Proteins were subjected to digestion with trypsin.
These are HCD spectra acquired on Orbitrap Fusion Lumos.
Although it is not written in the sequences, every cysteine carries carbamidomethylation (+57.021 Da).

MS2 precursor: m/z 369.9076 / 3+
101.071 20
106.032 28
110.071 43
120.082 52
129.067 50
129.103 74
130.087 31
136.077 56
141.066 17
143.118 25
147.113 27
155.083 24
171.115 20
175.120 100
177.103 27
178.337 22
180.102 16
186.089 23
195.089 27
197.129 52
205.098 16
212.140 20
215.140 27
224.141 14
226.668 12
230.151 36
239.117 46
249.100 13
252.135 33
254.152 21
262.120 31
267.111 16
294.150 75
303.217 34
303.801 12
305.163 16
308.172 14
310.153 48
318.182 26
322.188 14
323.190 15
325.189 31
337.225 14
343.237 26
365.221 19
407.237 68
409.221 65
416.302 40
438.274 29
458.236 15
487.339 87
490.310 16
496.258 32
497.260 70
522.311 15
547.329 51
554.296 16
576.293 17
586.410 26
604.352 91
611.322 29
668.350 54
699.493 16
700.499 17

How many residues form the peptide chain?
A total of 10 residues.

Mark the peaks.
y1 +R (175.120) | y2 +K (303.217) | y3 +L (416.302) | y4 +A (487.339) | y5 +V (586.410) | y6 +L (699.493) | b2 +TH (239.117) | b3 +A (310.153) | b4 +V (409.221) | b5 +L (522.311) | int(HAV) (308.172) | imm H (110.071)

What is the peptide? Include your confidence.
1) THAVLVALKR: 0.99